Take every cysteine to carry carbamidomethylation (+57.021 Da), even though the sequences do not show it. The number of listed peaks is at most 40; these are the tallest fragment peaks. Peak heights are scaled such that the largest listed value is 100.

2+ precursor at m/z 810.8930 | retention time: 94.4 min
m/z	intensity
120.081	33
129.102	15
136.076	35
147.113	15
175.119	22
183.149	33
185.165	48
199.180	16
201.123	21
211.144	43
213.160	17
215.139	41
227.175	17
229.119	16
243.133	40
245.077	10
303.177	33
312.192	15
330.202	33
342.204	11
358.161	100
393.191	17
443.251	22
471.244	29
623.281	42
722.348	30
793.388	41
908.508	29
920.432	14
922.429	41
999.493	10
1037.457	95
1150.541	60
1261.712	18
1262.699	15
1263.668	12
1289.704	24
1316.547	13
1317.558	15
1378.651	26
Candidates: {"LEDLLDEAVTESMR": "99%"}
PTMs: none | Chemical formula: C67H113N17O27S | Precursor mass error: +0.1 ppm | Share of listed intensity explained: 60% | Backbone bonds with an ion: 10 of 13 | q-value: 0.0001 | Organism: Giardia intestinalis | Observed mass: 1619.771 Da | Stretches of unproven order: L1-E2, T10-E11, S12-M13
Identified fragments: 175.119 [y1] | 199.180 [int(LL-CO)] | 201.123 [int(VT)] | 215.139 [a2] | 227.175 [int(LL)] | 229.119 [int(DL)] | 243.133 [b2] | 245.077 [int(ED)] | 342.204 [int(DLL)] | 358.161 [b3] | 393.191 [y3] | 443.251 [a4] | 471.244 [b4] | 623.281 [y5] | 722.348 [y6] | 793.388 [y7] | 922.429 [y8] | 1037.457 [y9] | 1150.541 [y10] | 1378.651 [y12]

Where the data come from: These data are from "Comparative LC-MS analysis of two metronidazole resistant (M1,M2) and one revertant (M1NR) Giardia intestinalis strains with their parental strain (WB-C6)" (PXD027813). Sample from Giardia lamblia ATCC 50803. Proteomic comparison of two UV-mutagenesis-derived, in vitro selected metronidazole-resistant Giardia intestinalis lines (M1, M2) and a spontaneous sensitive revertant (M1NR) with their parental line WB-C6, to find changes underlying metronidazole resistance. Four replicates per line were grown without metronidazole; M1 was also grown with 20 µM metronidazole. Proteins were subjected to digestion with trypsin. Data were collected with HCD fragmentation on Q Exactive Plus.